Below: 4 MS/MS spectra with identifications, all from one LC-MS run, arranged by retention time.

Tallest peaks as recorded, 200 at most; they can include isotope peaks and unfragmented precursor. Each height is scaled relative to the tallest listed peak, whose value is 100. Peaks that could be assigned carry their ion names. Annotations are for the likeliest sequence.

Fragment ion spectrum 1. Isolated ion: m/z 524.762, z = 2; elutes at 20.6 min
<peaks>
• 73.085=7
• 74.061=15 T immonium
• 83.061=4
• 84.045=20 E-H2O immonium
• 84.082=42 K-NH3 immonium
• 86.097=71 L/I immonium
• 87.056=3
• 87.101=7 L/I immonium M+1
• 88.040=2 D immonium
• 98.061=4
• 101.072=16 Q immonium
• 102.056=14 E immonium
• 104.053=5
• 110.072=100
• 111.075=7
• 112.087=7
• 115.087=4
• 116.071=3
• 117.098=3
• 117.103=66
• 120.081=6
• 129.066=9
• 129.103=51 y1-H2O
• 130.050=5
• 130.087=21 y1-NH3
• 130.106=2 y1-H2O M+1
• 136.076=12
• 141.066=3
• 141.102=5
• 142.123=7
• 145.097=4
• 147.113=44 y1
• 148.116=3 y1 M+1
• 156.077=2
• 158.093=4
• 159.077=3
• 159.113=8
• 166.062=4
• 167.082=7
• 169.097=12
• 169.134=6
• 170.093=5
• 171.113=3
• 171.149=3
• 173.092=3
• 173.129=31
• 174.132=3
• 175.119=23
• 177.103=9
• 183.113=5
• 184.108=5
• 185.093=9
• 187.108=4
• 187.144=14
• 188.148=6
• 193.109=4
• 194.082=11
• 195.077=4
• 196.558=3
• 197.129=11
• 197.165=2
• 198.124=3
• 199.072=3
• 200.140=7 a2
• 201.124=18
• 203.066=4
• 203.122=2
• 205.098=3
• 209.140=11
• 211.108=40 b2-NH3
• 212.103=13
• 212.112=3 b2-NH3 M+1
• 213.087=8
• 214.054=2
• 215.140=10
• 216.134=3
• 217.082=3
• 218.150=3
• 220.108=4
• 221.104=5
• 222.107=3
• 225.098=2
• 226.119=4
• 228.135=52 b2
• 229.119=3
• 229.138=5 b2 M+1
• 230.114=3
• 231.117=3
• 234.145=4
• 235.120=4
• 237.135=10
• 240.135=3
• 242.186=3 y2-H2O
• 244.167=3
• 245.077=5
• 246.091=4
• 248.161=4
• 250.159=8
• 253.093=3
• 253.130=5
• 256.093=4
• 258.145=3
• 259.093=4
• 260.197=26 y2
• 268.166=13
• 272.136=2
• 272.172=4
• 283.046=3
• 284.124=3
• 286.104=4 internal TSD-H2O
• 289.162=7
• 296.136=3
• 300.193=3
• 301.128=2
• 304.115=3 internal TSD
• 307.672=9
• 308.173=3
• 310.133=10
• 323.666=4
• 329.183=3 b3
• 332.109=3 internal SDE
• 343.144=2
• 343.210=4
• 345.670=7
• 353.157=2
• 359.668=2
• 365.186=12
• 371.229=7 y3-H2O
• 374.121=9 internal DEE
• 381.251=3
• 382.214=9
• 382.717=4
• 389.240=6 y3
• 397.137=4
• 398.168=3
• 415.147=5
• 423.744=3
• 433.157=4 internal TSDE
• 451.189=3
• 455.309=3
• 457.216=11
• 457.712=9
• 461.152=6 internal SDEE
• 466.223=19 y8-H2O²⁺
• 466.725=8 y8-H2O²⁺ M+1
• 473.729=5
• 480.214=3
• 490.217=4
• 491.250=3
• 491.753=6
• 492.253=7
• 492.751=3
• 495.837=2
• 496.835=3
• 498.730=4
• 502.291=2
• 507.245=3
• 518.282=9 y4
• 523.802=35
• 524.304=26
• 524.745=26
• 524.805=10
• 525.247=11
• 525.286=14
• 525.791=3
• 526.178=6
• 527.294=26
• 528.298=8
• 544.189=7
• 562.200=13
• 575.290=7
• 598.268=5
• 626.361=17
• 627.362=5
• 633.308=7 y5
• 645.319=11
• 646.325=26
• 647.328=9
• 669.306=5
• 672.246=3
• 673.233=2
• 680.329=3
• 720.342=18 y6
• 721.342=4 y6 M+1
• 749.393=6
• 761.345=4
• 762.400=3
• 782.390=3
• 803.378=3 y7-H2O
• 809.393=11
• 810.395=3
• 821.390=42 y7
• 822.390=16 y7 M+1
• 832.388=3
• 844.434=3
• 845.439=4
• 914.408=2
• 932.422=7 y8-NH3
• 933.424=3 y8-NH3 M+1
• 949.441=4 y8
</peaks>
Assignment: VQTSDEEIK (99%)
Share of listed intensity explained: 35%; Bond coverage: 8 of 8; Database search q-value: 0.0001; Observed mass: 1047.509 Da

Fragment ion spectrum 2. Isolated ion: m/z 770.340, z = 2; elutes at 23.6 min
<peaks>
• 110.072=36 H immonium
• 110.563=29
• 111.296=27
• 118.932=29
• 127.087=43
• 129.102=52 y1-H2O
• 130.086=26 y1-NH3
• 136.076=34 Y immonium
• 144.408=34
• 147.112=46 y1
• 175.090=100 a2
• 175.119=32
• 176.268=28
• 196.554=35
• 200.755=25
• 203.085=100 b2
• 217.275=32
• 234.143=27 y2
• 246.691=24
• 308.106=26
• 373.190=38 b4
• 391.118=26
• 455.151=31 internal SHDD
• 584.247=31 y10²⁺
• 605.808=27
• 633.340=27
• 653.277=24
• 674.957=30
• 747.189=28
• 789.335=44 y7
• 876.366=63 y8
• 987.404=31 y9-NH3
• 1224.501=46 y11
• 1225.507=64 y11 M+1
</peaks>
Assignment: AMIGYQSHDDTSSK (99%)
Share of listed intensity explained: 59%; Bond coverage: 7 of 13; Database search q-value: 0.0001; Observed mass: 1538.665 Da

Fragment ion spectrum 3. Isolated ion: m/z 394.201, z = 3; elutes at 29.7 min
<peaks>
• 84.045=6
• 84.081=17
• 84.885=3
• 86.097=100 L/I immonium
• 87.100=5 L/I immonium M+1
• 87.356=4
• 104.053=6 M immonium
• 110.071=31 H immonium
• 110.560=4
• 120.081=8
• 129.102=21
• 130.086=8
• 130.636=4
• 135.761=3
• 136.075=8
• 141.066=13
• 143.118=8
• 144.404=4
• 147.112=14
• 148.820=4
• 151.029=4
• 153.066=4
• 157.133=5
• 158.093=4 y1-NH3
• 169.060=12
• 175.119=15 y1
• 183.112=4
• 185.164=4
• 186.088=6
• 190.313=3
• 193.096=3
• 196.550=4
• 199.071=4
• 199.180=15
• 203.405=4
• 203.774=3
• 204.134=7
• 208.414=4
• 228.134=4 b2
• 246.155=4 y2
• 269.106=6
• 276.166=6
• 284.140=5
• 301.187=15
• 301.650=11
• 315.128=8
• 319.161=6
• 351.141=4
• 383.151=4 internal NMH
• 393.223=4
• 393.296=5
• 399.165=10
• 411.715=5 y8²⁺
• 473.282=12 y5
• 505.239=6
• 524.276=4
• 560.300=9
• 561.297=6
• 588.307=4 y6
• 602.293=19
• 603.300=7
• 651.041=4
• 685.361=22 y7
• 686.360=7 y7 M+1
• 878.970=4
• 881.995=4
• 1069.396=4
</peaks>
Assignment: LNMHPDGGIAR (99%)
Share of listed intensity explained: 38%; Bond coverage: 7 of 10; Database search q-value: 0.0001; Observed mass: 1179.581 Da

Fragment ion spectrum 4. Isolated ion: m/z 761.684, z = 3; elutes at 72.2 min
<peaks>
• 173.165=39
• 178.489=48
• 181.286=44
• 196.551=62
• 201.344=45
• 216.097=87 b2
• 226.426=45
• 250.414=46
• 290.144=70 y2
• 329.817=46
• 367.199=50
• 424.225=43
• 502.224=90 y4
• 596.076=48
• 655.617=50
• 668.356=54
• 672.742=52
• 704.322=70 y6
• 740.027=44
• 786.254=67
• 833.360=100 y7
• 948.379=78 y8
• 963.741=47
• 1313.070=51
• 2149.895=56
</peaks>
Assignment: NTEISSKLGEEFDETTPDDR (90%)
Share of listed intensity explained: 35%; Bond coverage: 6 of 19; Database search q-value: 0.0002; Observed mass: 2282.030 Da

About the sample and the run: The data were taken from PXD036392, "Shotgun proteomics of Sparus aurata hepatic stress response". The sample derives from Sparus aurata. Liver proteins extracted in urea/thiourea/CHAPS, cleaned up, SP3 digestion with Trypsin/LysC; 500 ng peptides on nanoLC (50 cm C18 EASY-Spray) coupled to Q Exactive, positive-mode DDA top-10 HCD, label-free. Experimental condition: material: liver; trial: overcrowding; time: 54 days. Peptides were produced with trypsin as the protease. Measured on Q Exactive.